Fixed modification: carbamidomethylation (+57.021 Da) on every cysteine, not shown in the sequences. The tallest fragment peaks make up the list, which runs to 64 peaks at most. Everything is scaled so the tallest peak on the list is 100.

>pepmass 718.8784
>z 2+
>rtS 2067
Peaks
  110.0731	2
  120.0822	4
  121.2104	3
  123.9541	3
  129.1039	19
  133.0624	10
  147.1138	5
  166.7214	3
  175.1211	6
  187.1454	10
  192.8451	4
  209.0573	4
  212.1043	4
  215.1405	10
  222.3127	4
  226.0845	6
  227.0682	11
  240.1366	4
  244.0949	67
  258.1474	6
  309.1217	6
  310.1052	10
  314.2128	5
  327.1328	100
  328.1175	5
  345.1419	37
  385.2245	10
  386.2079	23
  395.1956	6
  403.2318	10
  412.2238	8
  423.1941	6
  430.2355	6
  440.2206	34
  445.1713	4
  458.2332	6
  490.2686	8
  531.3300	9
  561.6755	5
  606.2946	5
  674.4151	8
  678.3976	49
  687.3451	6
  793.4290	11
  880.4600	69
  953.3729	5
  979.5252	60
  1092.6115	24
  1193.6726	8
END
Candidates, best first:
- DQTLVSDFKQQK	0.99
Modifications: none | Calculated monoisotopic mass: 1435.7307 Da | Precursor mass error: +8.0 ppm | Intensity explained: 84% | Species: Homo sapiens | Neutral mass: 1435.742 Da | Order not shown by the fragments: D1-Q2
Identified fragments:
147.1138  y1
403.2318  y3
531.3300  y4
678.3976  y5
793.4290  y6
880.4600  y7
979.5252  y8
490.2686  y8²⁺
1092.6115  y9
1193.6726  y10
244.0949  b2
345.1419  b3
458.2332  b4
129.1039  y1-H2O
258.1474  y2-NH3
385.2245  y3-H2O
386.2079  y3-NH3
226.0845  b2-H2O
227.0682  b2-NH3
327.1328  b3-H2O
328.1175  b3-NH3
440.2206  b4-H2O
430.2355  a4
187.1454  int(TL-CO)
215.1405  int(TL)
314.2128  int(TLV)
120.0822  F immonium

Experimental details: Sample: Homo sapiens. Proteolytic enzyme: trypsin. Fragmented by HCD.